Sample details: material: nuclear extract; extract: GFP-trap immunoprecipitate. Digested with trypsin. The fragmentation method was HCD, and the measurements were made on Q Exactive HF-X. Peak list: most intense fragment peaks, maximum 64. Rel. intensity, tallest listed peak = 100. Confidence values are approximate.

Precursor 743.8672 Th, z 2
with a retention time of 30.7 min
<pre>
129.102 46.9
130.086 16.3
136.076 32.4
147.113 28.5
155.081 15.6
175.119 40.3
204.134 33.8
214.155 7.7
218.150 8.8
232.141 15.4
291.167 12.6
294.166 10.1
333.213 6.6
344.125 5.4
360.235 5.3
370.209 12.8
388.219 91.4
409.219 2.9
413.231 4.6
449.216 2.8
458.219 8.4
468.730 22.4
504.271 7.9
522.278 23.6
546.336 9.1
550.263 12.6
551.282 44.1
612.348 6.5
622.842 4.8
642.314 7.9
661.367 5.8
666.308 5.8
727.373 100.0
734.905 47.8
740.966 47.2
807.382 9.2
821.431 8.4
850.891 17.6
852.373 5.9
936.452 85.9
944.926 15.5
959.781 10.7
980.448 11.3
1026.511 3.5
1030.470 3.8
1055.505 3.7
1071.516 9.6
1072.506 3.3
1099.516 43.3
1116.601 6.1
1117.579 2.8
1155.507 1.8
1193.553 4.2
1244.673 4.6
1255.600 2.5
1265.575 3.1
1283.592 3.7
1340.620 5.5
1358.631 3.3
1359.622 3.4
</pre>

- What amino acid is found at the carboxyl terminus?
  Lysine, written K.

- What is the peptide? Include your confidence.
  HRLDLGEDYPSGK
Confidence: almost certain

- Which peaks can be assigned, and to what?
  388.219 = y4; 936.452 = b8; 129.102 = y1-H2O; 551.282 = y5; 1099.516 = b9; 204.134 = y2; 136.076 = imm. Y; 147.113 = y1; 522.278 = b4; 468.730 = b8²⁺; 130.086 = y1-NH3; 370.209 = y4-H2O; 291.167 = y3; 550.263 = b9²⁺; 294.166 = b2; 1071.516 = a9; 821.431 = b7; 504.271 = b4-H2O; 852.373 = y8; 666.308 = y6; 1340.620 = b12; 1283.592 = b11; 1255.600 = a11

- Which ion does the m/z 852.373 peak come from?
  Ion y8 is the peak at m/z 852.373: the last 8 residues (GEDYPSGK), charge 1+.

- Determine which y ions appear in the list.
  y1, y2, y3, y4, y5, y6 and y8.

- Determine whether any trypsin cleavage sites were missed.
  Count: 1. Location: after R2.